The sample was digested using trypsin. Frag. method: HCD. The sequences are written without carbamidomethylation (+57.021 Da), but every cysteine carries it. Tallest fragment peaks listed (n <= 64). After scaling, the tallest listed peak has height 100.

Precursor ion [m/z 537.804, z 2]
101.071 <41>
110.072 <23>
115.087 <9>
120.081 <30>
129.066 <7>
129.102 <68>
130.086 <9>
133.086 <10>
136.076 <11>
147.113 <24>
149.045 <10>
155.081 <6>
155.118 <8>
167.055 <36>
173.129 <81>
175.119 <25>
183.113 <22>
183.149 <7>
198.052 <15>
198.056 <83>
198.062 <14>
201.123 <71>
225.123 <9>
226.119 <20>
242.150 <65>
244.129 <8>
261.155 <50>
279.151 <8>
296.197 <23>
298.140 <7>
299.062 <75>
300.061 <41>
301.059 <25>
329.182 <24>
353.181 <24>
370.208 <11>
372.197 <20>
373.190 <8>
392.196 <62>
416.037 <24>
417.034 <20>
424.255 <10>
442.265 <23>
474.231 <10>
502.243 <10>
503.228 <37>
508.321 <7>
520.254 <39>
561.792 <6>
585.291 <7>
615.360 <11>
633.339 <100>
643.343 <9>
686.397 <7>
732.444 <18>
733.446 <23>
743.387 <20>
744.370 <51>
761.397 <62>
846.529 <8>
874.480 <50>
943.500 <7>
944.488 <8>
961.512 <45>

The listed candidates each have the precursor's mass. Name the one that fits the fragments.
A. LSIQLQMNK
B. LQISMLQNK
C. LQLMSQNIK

Select A (LSIQLQMNK). Count of matched b and y ions: 10 for A, 7 for B and 3 for C.

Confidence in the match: 0.99
Matched peaks:
147.113 y1+
261.155 y2+
392.196 y3+
520.254 y4+
633.339 y5+
761.397 y6+
874.480 y7+
961.512 y8+
201.123 b2+
442.265 b4+
129.102 y1-H2O+
130.086 y1-NH3+
244.129 y2-NH3+
502.243 y4-H2O+
503.228 y4-NH3+
744.370 y6-NH3+
943.500 y8-H2O+
944.488 y8-NH3+
183.113 b2-H2O+
296.197 b3-H2O+
424.255 b4-H2O+
173.129 a2+
242.150 int. IQ
329.182 int. SIQ
370.208 int. QLQ
373.190 int. LQM
101.071 Q immonium